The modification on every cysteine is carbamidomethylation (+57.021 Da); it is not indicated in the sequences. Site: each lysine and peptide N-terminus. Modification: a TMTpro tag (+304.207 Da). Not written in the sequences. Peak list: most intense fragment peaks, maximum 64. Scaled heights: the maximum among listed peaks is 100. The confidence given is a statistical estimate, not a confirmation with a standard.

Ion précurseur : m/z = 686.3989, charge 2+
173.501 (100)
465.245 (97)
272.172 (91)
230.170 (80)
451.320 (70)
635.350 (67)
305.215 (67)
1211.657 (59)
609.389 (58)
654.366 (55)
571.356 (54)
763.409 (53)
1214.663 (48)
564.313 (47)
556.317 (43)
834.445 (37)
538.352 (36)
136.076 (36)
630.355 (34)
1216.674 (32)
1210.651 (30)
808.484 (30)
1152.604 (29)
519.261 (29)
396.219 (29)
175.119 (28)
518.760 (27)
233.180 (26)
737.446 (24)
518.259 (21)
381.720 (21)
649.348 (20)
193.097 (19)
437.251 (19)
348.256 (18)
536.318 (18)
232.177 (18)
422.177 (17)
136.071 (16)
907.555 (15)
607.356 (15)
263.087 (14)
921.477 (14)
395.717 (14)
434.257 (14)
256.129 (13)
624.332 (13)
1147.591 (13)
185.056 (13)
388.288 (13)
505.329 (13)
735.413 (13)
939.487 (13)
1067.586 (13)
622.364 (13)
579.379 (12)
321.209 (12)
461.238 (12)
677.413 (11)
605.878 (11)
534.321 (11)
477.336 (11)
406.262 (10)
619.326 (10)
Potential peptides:
1. CVAQASK (near certain, 99%)
Labelled peaks:
173.501 (100) [?]
465.245 (97) [b1]
272.172 (91) [?]
230.170 (80) [?]
451.320 (70) [y1]
635.350 (67) [b3]
305.215 (67) [whole tag]
1211.657 (59) [?]
609.389 (58) [y3]
654.366 (55) [?]
571.356 (54) [?]
763.409 (53) [b4]
1214.663 (48) [?]
564.313 (47) [b2]
556.317 (43) [?]
834.445 (37) [b5]
538.352 (36) [y2]
136.076 (36) [?]
630.355 (34) [?]
1216.674 (32) [?]
1210.651 (30) [?]
808.484 (30) [y5]
1152.604 (29) [?]
519.261 (29) [?]
396.219 (29) [?]
175.119 (28) [?]
518.760 (27) [?]
233.180 (26) [?]
737.446 (24) [y4]
518.259 (21) [?]
381.720 (21) [?]
649.348 (20) [?]
193.097 (19) [?]
437.251 (19) [a1]
348.256 (18) [?]
536.318 (18) [a2]
232.177 (18) [?]
422.177 (17) [?]
136.071 (16) [?]
907.555 (15) [y6]
607.356 (15) [a3]
263.087 (14) [?]
921.477 (14) [b6]
395.717 (14) [?]
434.257 (14) [?]
256.129 (13) [?]
624.332 (13) [?]
1147.591 (13) [?]
185.056 (13) [?]
388.288 (13) [?]
505.329 (13) [?]
735.413 (13) [a4]
939.487 (13) [?]
1067.586 (13) [?]
622.364 (13) [?]
579.379 (12) [?]
321.209 (12) [?]
461.238 (12) [?]
677.413 (11) [?]
605.878 (11) [?]
534.321 (11) [?]
477.336 (11) [?]
406.262 (10) [?]
619.326 (10) [?]

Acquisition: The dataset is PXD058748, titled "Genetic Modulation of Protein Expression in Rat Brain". The sample derives from Rattus norvegicus. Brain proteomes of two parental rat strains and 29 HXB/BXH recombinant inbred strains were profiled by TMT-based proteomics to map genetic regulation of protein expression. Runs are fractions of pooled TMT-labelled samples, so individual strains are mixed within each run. Recorded for this sample: material: whole brain. The digestion used trypsin. Instrument: Orbitrap Fusion; fragmentation: HCD.